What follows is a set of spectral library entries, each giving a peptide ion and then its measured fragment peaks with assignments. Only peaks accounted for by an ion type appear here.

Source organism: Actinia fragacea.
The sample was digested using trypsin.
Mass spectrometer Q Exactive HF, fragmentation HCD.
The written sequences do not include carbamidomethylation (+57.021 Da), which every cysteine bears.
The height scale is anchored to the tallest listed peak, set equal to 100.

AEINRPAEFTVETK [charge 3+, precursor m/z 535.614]
102.0549 : 65 imm E
116.0705 : 6 y2-NH3++
120.0806 : 54 imm F
129.1019 : 46 y1-H2O+
130.0856 : 20 y1-NH3+
147.1123 : 50 y1+
169.0963 : 8 int(PA)
173.0914 : 100 a2+
173.1274 : 7 int(TV-CO)
201.0861 : 64 b2+
201.1227 : 9 int(TV)
213.0853 : 8 int(ET-H2O)
229.1170 : 10 int(VE)
230.1491 : 15 y2-H2O+
231.0964 : 7 int(ET)
248.1594 : 57 y2+
298.1393 : 4 int(PAE)
359.1906 : 18 y3-H2O+
377.2011 : 14 y3+
384.2334 : 13 int(INR)
476.2689 : 18 y4+
577.3161 : 17 y5+
646.3326 : 25 y11++
681.3620 : 12 b6+
694.3666 : 11 y12-NH3++
702.8747 : 62 y12++
767.3930 : 7 y13++
767.8942 : 9 y13++ isotope
853.4216 : 8 y7+
881.4442 : 6 b8+
882.4425 : 7 b8+ isotope
1021.5115 : 8 y9+
Probability correct: 0.99